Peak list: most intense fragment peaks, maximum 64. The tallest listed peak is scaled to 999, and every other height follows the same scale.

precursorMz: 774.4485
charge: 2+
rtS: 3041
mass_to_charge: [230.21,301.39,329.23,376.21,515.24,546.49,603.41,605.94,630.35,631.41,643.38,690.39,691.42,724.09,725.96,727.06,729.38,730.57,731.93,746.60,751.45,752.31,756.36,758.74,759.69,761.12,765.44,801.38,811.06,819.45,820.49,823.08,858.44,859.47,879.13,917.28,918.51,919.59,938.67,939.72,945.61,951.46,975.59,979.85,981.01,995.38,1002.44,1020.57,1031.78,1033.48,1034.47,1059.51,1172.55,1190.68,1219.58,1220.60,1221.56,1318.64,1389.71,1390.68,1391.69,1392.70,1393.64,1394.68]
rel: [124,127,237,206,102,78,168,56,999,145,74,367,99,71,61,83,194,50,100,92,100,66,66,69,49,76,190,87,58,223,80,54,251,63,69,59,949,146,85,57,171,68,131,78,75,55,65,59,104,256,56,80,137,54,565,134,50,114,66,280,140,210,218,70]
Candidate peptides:
#1 (+229.16)-VWDVESGGLK(+229.16) | near certain, 99%
Formula: C65[13C]8H116N14[15N]2O20; Intensity explained: 63%; Bonds covered: 9 of 9; Species: Mus musculus; Measured neutral mass: 1546.882 Da
Ion assignments:
| m/z | ion |
|---|---|
| 376.21 | y1 |
| 546.49 | y3 |
| 603.41 | y4 |
| 690.39 | y5 |
| 819.45 | y6 |
| 918.51 | y7 |
| 1033.48 | y8 |
| 1219.58 | y9 |
| 329.23 | b1 |
| 515.24 | b2 |
| 630.35 | b3 |
| 729.38 | b4 |
| 858.44 | b5 |
| 1002.44 | b7 |
| 1059.51 | b8 |
| 1172.55 | b9 |
| 801.38 | y6-H2O |
| 765.44 | parent-H2O^2 |
| 631.41 | b3 iso1 |
| 691.42 | y5 iso1 |
| 730.57 | b4 iso1 |
| 820.49 | y6 iso1 |
| 859.47 | b5 iso1 |
| 919.59 | y7 iso1 |
| 1034.47 | y8 iso1 |
| 1220.60 | y9 iso1 |

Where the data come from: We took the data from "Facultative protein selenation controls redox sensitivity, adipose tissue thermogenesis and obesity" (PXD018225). This one is from Mus musculus. The proteins were cleaved with trypsin. Instrument used: LTQ Orbitrap Velos. Fragmentation used: CID. The fragment scans are low resolution (about ±0.5 m/z).